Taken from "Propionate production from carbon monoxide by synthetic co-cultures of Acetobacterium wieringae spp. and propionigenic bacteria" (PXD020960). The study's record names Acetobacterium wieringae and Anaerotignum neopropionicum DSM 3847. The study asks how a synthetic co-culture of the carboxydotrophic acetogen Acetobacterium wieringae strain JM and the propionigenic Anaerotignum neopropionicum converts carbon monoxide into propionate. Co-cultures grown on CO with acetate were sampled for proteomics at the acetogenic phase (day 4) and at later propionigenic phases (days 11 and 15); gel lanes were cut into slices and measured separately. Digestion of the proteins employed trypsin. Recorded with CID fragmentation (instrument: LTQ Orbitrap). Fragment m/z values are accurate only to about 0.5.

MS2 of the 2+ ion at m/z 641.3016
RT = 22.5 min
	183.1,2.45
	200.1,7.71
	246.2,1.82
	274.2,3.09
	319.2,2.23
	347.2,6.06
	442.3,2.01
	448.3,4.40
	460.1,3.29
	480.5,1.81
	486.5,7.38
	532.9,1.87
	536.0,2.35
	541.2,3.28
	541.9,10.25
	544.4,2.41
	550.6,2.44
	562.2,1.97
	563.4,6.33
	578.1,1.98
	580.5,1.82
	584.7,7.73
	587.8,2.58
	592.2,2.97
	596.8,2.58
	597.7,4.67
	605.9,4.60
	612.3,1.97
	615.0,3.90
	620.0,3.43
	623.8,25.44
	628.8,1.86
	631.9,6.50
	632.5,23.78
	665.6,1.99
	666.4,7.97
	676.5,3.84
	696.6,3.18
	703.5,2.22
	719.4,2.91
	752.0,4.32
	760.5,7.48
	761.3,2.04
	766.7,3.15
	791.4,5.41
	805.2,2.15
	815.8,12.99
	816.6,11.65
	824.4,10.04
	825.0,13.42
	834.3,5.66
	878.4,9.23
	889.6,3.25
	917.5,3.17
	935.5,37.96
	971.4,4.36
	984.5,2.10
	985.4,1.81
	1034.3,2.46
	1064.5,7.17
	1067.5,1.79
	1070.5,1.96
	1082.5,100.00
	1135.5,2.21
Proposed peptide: AQFGSDLDEATK 99%
PTMs: none; Precursor error: +0.1 ppm; Cleavages seen: 8 of 11; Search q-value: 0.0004; Species: Acetobacterium wieringae; Measured neutral mass: 1280.589 Da; Cleavage: one end was not made by the enzyme
Annotated peaks: 183.1: b2-17; 200.1: b2; 347.2: b3; 448.3: y4; 541.9: y10^2; 563.4: y5; 605.9: y11^2; 632.5: p-18^2; 719.4: b7; 791.4: y7; 834.3: b8; 878.4: y8; 917.5: y9-18; 935.5: y9; 1064.5: y10-18; 1082.5: y10; 1135.5: b11